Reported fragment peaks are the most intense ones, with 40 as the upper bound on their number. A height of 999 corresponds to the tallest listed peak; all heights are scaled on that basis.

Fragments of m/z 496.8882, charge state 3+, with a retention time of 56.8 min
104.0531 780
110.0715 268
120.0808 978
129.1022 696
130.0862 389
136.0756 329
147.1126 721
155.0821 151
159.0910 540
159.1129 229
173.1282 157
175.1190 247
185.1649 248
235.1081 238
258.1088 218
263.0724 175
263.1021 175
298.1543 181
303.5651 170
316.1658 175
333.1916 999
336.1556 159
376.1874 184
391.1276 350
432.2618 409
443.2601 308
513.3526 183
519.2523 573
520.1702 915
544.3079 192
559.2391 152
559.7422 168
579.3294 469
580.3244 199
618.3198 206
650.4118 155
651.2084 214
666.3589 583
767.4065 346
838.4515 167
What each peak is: 104.05 is Imm-M, 120.08 is Imm-F, 129.10 is y1-18, 130.09 is y1-17, 147.11 is y1, 159.09 is Imm-W, 235.11 is internal-SF, 258.11 is internal-QE, 263.07 is b2, 316.17 is y2-17, 333.19 is y2, 336.16 is internal-TSF, 391.13 is b3, 432.26 is y3, 520.17 is b4, 579.33 is y4, 651.21 is b5, 666.36 is y5, 767.41 is y6, 838.45 is y7
Putative peptide: M(ox)DQEMATSFVWK 99%
Mods: oxidation on M1 | Theoretical neutral mass: 1487.6425 Da | Share of listed intensity explained: 68% | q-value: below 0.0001 | Measured neutral mass: 1487.643 Da | Order taken from the database: M1-D2

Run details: Derived from Bos taurus. Sample details: strain: German Holstein; material: kidney cortex and medulla; medium: total mixed ration, 15% crude protein. The proteins were cleaved with trypsin. Note that the instrument was Q Exactive HF.